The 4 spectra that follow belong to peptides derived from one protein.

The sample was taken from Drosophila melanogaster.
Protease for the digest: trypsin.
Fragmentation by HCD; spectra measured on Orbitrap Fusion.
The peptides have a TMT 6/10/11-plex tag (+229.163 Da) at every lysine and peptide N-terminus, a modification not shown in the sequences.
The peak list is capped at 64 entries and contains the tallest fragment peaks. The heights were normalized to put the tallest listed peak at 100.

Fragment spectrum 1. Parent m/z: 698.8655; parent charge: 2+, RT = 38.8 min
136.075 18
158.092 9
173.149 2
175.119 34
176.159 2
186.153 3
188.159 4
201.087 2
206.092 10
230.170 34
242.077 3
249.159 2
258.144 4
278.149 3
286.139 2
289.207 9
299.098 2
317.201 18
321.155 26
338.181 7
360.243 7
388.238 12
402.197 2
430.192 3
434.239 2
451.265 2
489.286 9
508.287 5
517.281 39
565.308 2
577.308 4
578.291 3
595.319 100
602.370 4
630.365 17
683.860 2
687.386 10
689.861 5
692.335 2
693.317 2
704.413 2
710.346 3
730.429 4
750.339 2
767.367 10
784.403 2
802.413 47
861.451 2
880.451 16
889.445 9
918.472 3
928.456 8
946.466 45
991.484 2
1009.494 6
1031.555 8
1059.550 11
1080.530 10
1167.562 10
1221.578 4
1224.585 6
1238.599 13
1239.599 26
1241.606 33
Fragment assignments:
* 175.119 = y1+
* 338.181 = y2+
* 451.265 = y3+
* 508.287 = y4+
* 595.319 = y5+
* 710.346 = y6+
* 767.367 = y7+
* 880.451 = y8+
* 1009.494 = y9+
* 1080.530 = y10+
* 317.201 = b1+
* 388.238 = b2+
* 517.281 = b3+
* 630.365 = b4+
* 687.386 = b5+
* 802.413 = b6+
* 889.445 = b7+
* 946.466 = b8+
* 1059.550 = b9+
* 158.092 = y1-NH3+
* 321.155 = y2-NH3+
* 434.239 = y3-NH3+
* 577.308 = y5-H2O+
* 578.291 = y5-NH3+
* 692.335 = y6-H2O+
* 693.317 = y6-NH3+
* 750.339 = y7-NH3+
* 991.484 = y9-H2O+
* 784.403 = b6-H2O+
* 928.456 = b8-H2O+
* 289.207 = a1+
* 360.243 = a2+
* 489.286 = a3+
* 602.370 = a4+
* 861.451 = a7+
* 918.472 = a8+
* 1031.555 = a9+
* 689.861 = p-H2O++
* 201.087 = internal-AE
* 258.144 = internal-SGI
* 286.139 = internal-LGD
* 136.075 = Imm-Y
* 230.170 = cleaved tag
Candidate: SAELGDSGIYR, probability 0.99

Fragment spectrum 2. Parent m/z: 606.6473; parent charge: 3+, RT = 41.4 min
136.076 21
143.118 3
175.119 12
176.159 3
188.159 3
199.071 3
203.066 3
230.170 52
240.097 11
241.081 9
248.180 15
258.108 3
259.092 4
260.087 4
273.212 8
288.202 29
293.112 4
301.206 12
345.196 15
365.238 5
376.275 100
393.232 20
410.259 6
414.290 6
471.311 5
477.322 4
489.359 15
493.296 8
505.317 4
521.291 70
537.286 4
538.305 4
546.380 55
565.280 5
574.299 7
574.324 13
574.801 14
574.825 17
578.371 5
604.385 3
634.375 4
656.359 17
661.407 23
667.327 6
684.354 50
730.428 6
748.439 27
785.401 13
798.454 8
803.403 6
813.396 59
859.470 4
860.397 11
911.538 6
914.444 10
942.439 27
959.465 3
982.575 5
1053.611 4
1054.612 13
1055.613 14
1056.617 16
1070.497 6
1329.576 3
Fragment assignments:
* 376.275 = y1+
* 489.359 = y2+
* 546.380 = y3+
* 661.407 = y4+
* 748.439 = y5+
* 393.232 = b1+
* 521.291 = b2+
* 684.354 = b3+
* 813.396 = b4+
* 942.439 = b5+
* 1070.497 = b6+
* 1329.576 = b9+
* 730.428 = y5-H2O+
* 859.470 = y6-NH3+
* 667.327 = b3-NH3+
* 365.238 = a1+
* 493.296 = a2+
* 656.359 = a3+
* 785.401 = a4+
* 914.444 = a5+
* 203.066 = internal-SD
* 240.097 = internal-EQ-H2O
* 241.081 = internal-EE-H2O
* 258.108 = internal-EQ
* 259.092 = internal-EE
* 260.087 = internal-SDG
* 293.112 = internal-YE
* 136.076 = Imm-Y
* 230.170 = cleaved tag
Candidate: YQYEEQSDGIK, probability 0.99

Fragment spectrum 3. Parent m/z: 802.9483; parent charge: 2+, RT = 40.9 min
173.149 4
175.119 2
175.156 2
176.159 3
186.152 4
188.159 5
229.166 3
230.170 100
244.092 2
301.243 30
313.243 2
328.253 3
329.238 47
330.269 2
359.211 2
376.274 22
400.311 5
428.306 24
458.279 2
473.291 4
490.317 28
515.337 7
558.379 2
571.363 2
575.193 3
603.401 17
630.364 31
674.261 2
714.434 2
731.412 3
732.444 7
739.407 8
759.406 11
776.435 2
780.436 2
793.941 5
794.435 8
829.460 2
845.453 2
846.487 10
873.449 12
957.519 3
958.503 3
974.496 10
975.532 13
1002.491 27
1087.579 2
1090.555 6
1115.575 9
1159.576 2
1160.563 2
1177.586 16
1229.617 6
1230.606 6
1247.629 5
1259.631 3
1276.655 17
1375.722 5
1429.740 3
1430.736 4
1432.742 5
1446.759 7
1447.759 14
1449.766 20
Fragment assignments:
* 376.274 = y1+
* 490.317 = y2+
* 603.401 = y3+
* 732.444 = y4+
* 846.487 = y5+
* 975.532 = y6+
* 1090.555 = y7+
* 1177.586 = y8+
* 1276.655 = y9+
* 329.238 = b1+
* 428.306 = b2+
* 515.337 = b3+
* 630.364 = b4+
* 759.406 = b5+
* 873.449 = b6+
* 1002.491 = b7+
* 1115.575 = b8+
* 1229.617 = b9+
* 473.291 = y2-NH3+
* 714.434 = y4-H2O+
* 829.460 = y5-NH3+
* 957.519 = y6-H2O+
* 958.503 = y6-NH3+
* 1159.576 = y8-H2O+
* 1160.563 = y8-NH3+
* 1259.631 = y9-NH3+
* 301.243 = a1+
* 400.311 = a2+
* 731.412 = a5+
* 845.453 = a6+
* 974.496 = a7+
* 1087.579 = a8+
* 793.941 = p-H2O++
* 794.435 = p-NH3++
* 244.092 = internal-EN
* 230.170 = cleaved tag
Candidate: VVSDENEINK, probability 0.99

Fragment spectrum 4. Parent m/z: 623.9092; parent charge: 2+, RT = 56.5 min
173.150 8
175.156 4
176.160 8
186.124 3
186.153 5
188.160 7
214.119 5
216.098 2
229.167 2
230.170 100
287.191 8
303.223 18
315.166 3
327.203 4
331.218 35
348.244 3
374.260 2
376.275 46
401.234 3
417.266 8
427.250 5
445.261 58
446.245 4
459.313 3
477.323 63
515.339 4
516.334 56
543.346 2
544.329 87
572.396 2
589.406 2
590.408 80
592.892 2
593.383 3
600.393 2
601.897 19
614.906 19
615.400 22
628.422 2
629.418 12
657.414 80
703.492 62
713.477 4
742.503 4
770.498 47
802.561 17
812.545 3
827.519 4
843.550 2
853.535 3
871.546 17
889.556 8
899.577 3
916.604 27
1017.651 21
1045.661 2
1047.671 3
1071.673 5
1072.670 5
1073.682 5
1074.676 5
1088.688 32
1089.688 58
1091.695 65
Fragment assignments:
* 376.275 = y1+
* 477.323 = y2+
* 590.408 = y3+
* 703.492 = y4+
* 802.561 = y5+
* 916.604 = y6+
* 331.218 = b1+
* 445.261 = b2+
* 544.329 = b3+
* 657.414 = b4+
* 770.498 = b5+
* 871.546 = b6+
* 459.313 = y2-H2O+
* 572.396 = y3-H2O+
* 899.577 = y6-NH3+
* 427.250 = b2-H2O+
* 853.535 = b6-H2O+
* 303.223 = a1+
* 417.266 = a2+
* 516.334 = a3+
* 629.418 = a4+
* 742.503 = a5+
* 843.550 = a6+
* 614.906 = p-H2O++
* 615.400 = p-NH3++
* 186.124 = internal-NV-CO
* 214.119 = internal-NV
* 327.203 = internal-NVI
* 230.170 = cleaved tag
Candidate: TNVILTK, probability 0.99

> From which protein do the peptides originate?
Stretchin-Mlck, isoform U (Strn-Mlck, A0A0B4KG35).